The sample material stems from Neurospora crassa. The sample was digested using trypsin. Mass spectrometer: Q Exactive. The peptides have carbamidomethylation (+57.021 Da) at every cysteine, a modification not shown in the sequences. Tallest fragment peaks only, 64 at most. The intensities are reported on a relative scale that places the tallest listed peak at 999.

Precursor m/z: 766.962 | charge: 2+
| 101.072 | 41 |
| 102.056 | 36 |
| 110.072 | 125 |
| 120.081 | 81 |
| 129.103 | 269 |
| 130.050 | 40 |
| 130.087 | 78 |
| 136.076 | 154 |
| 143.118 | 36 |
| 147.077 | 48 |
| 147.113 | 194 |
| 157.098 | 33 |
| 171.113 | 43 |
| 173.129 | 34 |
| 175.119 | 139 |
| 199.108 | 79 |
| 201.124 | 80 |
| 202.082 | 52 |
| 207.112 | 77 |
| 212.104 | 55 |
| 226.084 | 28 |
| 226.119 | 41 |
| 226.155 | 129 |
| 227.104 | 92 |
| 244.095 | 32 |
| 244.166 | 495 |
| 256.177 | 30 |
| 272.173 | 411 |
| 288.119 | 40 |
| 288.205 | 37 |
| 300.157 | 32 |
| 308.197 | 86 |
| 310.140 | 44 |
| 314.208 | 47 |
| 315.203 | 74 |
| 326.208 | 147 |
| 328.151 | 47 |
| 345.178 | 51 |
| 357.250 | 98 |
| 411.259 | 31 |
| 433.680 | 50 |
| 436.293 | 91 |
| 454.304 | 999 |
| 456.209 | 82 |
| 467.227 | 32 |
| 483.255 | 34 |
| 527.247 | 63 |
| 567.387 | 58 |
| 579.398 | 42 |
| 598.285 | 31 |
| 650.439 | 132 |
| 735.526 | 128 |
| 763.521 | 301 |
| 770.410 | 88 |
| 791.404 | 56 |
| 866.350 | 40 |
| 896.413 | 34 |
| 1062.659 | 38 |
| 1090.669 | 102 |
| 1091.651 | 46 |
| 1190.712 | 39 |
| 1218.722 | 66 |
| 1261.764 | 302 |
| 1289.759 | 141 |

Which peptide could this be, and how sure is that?
- RVPLIAIPTEQAPK	0.99

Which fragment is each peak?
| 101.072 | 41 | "immonium Q"
| 102.056 | 36 | "immonium E"
| 110.072 | 125 | "none"
| 120.081 | 81 | "none"
| 129.103 | 269 | "y1-H2O"
| 130.050 | 40 | "none"
| 130.087 | 78 | "y1-NH3"
| 136.076 | 154 | "none"
| 143.118 | 36 | "none"
| 147.077 | 48 | "none"
| 147.113 | 194 | "y1"
| 157.098 | 33 | "none"
| 171.113 | 43 | "none"
| 173.129 | 34 | "none"
| 175.119 | 139 | "none"
| 199.108 | 79 | "none"
| 201.124 | 80 | "none"
| 202.082 | 52 | "none"
| 207.112 | 77 | "none"
| 212.104 | 55 | "none"
| 226.084 | 28 | "none"
| 226.119 | 41 | "none"
| 226.155 | 129 | "y2-H2O"
| 227.104 | 92 | "none"
| 244.095 | 32 | "none"
| 244.166 | 495 | "y2"
| 256.177 | 30 | "b2"
| 272.173 | 411 | "none"
| 288.119 | 40 | "none"
| 288.205 | 37 | "none"
| 300.157 | 32 | "none"
| 308.197 | 86 | "none"
| 310.140 | 44 | "internal PTE-H2O"
| 314.208 | 47 | "none"
| 315.203 | 74 | "y3"
| 326.208 | 147 | "none"
| 328.151 | 47 | "internal PTE"
| 345.178 | 51 | "none"
| 357.250 | 98 | "none"
| 411.259 | 31 | "none"
| 433.680 | 50 | "none"
| 436.293 | 91 | "none"
| 454.304 | 999 | "none"
| 456.209 | 82 | "internal PTEQ"
| 467.227 | 32 | "none"
| 483.255 | 34 | "none"
| 527.247 | 63 | "internal PTEQA"
| 567.387 | 58 | "none"
| 579.398 | 42 | "b5"
| 598.285 | 31 | "none"
| 650.439 | 132 | "b6"
| 735.526 | 128 | "a7"
| 763.521 | 301 | "b7"
| 770.410 | 88 | "y7"
| 791.404 | 56 | "none"
| 866.350 | 40 | "none"
| 896.413 | 34 | "none"
| 1062.659 | 38 | "none"
| 1090.669 | 102 | "b10"
| 1091.651 | 46 | "none"
| 1190.712 | 39 | "none"
| 1218.722 | 66 | "b11"
| 1261.764 | 302 | "a12"
| 1289.759 | 141 | "b12"

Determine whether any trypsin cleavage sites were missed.
Uncut after R1; total 1.

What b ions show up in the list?
b2, b5, b6, b7, b10, b11 and b12.